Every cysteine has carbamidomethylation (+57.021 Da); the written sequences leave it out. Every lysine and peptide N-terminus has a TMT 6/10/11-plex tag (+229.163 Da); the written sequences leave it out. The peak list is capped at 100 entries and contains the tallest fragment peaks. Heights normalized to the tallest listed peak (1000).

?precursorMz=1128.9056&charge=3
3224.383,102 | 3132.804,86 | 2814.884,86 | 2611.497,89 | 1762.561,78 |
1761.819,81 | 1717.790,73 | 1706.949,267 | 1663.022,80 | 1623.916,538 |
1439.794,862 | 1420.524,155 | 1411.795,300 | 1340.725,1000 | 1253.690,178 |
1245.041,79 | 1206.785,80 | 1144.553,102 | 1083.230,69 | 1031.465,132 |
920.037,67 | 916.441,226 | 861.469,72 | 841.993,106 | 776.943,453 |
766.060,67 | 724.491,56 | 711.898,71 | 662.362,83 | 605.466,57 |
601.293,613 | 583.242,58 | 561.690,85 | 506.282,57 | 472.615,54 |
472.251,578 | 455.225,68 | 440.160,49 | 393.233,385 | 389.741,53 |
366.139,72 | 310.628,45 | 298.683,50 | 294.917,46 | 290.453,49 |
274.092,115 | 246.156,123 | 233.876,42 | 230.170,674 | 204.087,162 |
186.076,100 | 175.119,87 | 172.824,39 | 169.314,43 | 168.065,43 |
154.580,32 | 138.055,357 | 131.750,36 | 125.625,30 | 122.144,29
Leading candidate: YPNKYESVIATLCENLDSLDEPEAR (0.99)
Formula: C142[13C]8H236N34[15N]2O50S
Explained intensity: 67%
Cleavages seen: 13 of 24
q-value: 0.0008
Protein match: AP-1 complex subunit beta-1 (AP1B1, Q10567)
Taxon: Homo sapiens
Precursor neutral mass: 3383.695 Da
Residues whose order the peaks leave open: P2-E6, T11-N15, S18-D20, P22-E23
Annotated peaks: b7 = 1340.725; b8 = 1439.794; intact tag = 230.170; y5 = 601.293; y4 = 472.251; b10 = 1623.916; b9 2+ = 776.943; b1 = 393.233; a8 = 1411.795; b11-H2O = 1706.949; y8 = 916.441; b6 = 1253.690; y9 = 1031.465; y2 = 246.156; y10 = 1144.553; y1 = 175.119; PNKYE internal = 861.469; y4-NH3 = 455.225

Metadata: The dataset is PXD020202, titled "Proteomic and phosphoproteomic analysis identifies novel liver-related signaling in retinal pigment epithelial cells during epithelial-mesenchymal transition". Origin (species): Homo sapiens. Experimental condition: strain: hiPSC-derived retinal pigment epithelium (from IMR-90 fibroblast iPSCs); material: cells. Proteolytic enzyme: trypsin. These spectra were measured on Q Exactive. Fragment m/z values are singly charged equivalents where a charge could be assigned, and as recorded otherwise.